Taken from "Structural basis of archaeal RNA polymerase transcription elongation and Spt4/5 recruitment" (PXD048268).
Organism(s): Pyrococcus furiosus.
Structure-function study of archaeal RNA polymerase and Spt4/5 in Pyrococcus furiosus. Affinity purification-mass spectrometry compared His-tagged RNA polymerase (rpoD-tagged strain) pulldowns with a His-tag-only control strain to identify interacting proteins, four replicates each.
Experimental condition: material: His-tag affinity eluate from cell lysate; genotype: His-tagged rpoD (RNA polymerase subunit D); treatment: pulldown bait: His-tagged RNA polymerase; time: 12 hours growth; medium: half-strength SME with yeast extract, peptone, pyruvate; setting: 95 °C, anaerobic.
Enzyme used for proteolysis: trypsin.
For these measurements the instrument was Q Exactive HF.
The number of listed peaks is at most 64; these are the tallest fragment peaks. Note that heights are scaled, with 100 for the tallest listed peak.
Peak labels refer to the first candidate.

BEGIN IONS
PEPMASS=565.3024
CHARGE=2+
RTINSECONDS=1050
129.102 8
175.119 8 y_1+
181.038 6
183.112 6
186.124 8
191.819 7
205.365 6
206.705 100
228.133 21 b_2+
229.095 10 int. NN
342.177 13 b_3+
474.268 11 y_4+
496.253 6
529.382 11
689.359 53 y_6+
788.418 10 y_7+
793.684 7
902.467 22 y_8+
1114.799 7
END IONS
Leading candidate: INNVTNAEVR
Probability: 99%
Modifications: none; Precursor error: +1.3 ppm; Cleavages seen: 5 of 9; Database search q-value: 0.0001; Stretches of unproven order: I1-N2, T5-N6, A7-V9